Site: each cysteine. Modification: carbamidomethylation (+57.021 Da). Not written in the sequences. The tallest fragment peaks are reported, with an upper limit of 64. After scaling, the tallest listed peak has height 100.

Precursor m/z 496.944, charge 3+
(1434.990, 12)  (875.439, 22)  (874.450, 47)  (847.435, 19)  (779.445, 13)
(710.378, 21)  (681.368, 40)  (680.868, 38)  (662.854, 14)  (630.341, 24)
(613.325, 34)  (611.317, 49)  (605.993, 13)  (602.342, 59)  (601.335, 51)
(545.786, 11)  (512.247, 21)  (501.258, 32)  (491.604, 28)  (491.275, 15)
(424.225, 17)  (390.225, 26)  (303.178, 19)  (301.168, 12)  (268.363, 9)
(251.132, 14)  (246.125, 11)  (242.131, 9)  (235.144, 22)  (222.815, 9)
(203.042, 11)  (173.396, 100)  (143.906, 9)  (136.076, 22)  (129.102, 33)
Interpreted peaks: y4+ 512.25 | y5+ +V 611.32 | y6+ +V 710.38 | y7+ +H 847.44 | y7++ 424.23 | y11++ 630.34 | y12++ +T 680.87 | b7+ 779.45 | b7++ 390.23 | parent-NH3+++ 491.28 | Y immonium 136.08 | y12++ iso1 681.37
Candidates, best first:
* KTAVIEHVVSSYR [99%]
PTMs: none | Theoretical neutral mass: 1487.8096 Da | Matched intensity: 35% | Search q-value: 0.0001

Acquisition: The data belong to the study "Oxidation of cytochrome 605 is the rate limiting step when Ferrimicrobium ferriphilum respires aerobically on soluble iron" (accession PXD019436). The sample is from Ferrimicrobium acidiphilum DSM 19497. Proteolytic enzyme: trypsin. Instrument = Orbitrap Fusion; fragmentation = HCD.